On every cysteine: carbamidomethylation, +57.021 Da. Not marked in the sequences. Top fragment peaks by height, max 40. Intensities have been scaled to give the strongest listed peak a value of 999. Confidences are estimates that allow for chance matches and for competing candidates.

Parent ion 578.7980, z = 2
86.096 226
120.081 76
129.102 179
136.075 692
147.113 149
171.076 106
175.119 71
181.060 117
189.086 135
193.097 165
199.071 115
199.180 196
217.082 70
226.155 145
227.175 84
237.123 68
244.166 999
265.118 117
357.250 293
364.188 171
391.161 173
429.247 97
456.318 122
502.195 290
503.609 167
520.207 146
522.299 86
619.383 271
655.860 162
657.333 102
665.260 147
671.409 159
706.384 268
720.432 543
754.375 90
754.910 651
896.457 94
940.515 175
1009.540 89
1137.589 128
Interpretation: ESGYTYVLPK
Probability: 99%
Monoisotopic mass: 1155.5812 Da | Error: +0.2 ppm | Cleavages seen: 7 of 9 | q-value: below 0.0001 | Protein match: Pre-mRNA processing splicing factor PRP8 (PRP8, A0A125YYU2) | Residues: 2301-2310 | Protein's organism: Toxoplasma gondii | Order not fixed by the main ion series: E1-S2, G3-Y4
Peak identities:
y2	244.166
immonium Y	136.075
y6	720.432
y3	357.250
y5	619.383
immonium L/I	86.096
y1-H2O	129.102
y8	940.515
int TYV	364.188
y1	147.113
b5-H2O	520.207
y2-H2O	226.155
a2	189.086
y4	456.318
int YT	265.118
b2-H2O	199.071
y9-H2O	1009.540
b2	217.082
int YT-CO	237.123

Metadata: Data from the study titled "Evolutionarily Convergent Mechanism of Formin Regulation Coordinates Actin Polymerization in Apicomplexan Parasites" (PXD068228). organism=Toxoplasma gondii ME49. Conditions of this sample: strain: ME49; extract: in-gel tryptic digest. Digestion enzyme: trypsin. For these measurements the instrument was Orbitrap Eclipse.